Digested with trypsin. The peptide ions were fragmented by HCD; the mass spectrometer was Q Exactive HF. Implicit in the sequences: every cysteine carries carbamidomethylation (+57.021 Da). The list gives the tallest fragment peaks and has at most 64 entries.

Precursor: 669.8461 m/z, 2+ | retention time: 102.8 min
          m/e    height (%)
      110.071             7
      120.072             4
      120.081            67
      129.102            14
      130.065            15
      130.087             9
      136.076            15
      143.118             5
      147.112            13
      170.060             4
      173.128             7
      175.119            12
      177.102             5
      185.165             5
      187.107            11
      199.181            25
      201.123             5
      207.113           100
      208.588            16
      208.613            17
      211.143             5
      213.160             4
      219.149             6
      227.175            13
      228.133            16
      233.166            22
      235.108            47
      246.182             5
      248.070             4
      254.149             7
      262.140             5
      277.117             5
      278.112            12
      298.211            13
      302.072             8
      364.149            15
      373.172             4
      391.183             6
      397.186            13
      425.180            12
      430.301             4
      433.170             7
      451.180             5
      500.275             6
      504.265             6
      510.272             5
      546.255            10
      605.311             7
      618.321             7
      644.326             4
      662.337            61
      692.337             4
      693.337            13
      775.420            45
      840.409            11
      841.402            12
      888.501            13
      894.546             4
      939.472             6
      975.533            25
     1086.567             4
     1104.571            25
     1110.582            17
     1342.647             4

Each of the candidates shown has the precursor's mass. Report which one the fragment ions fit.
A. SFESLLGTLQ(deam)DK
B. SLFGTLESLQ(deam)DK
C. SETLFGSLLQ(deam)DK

A, i.e. SFESLLGTLQ(deam)DK. Number of matched b and y ions: 13 for A, 5 for B and 4 for C.

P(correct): 99%
Fragment assignments:
* 120.08 = Imm-F
* 129.10 = y1-H2O
* 130.09 = y1-NH3
* 147.11 = y1
* 173.13 = int SL-CO
* 199.18 = int LL-CO
* 201.12 = int SL
* 207.11 = a2
* 227.18 = int LL
* 235.11 = b2
* 262.14 = y2
* 277.12 = int FE
* 364.15 = b3
* 373.17 = y3-H2O
* 391.18 = y3
* 433.17 = b4-H2O
* 451.18 = b4
* 504.27 = y4
* 546.26 = b5-H2O
* 605.31 = y5
* 644.33 = y6-H2O
* 662.34 = y6
* 775.42 = y7
* 888.50 = y8
* 975.53 = y9
* 1086.57 = y10-H2O
* 1104.57 = y10